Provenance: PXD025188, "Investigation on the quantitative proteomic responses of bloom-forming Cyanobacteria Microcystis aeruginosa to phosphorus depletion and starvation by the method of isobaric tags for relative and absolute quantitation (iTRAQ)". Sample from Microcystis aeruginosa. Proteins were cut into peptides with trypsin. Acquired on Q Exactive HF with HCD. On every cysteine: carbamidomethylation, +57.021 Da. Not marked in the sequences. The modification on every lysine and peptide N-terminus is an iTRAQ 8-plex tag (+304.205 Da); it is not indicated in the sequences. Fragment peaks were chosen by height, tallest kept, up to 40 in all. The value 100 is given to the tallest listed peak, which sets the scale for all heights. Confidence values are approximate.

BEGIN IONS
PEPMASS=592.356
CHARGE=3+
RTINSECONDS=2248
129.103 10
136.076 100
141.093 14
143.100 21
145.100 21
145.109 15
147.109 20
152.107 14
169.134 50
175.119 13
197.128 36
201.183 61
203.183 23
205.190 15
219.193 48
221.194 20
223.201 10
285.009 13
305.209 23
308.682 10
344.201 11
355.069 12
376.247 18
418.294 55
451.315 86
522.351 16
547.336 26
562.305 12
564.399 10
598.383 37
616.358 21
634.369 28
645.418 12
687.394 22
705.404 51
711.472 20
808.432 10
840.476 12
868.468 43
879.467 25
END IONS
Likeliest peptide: LESAYPVLFK
Estimated confidence: confident
Next best: nothing close
Mods: only the fixed ones | Elemental formula: C71[13C]14H135N17[15N]2O21 | Calculated monoisotopic mass: 1774.0490 Da | Share of listed intensity explained: 57% | Bond coverage: 8 of 9 | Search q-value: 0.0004 | From protein: Glycine dehydrogenase (decarboxylating) (gcvP, B0JQ00) | Organism: Microcystis aeruginosa | Observed mass: 1774.046 Da | Order taken from the database: P6-V7
Fragment annotation:
m/z 136.076: imm Y
m/z 451.315: y1
m/z 418.294: b1
m/z 705.404: b4
m/z 169.134: PV-CO internal
m/z 868.468: b5
m/z 598.383: y2
m/z 197.128: PV internal
m/z 634.369: b3
m/z 547.336: b2
m/z 305.209: intact tag
m/z 687.394: b4-H2O
m/z 616.358: b3-H2O
m/z 711.472: y3
m/z 840.476: a5